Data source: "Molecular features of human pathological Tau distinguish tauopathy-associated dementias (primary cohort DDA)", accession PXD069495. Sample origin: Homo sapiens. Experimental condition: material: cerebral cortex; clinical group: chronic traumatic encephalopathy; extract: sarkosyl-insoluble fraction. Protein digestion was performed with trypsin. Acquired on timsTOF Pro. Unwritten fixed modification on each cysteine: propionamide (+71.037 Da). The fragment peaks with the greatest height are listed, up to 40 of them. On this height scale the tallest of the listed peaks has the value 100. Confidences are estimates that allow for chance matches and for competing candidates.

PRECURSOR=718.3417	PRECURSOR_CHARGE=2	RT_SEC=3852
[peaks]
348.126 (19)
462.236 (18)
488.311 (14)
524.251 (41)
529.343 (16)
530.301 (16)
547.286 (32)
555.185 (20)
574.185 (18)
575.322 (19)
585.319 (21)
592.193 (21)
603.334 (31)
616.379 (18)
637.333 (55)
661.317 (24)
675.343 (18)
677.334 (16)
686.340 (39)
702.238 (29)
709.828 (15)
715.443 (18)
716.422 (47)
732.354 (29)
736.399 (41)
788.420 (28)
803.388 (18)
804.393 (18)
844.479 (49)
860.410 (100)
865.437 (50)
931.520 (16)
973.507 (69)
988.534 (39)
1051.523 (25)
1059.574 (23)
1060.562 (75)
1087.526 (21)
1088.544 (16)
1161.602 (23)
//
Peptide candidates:
  [Formyl]-DMTSEQLDDILK (0.80)
Peak identities: 348.126 = a3, 488.311 = y4, 574.185 = b5-H2O, 585.319 = y5-H2O, 592.193 = b5, 603.334 = y5, 702.238 = b6-H2O, 709.828 = parent-NH3^2, 716.422 = y6, 844.479 = y7, 973.507 = y8, 1060.562 = y9, 1161.602 = y10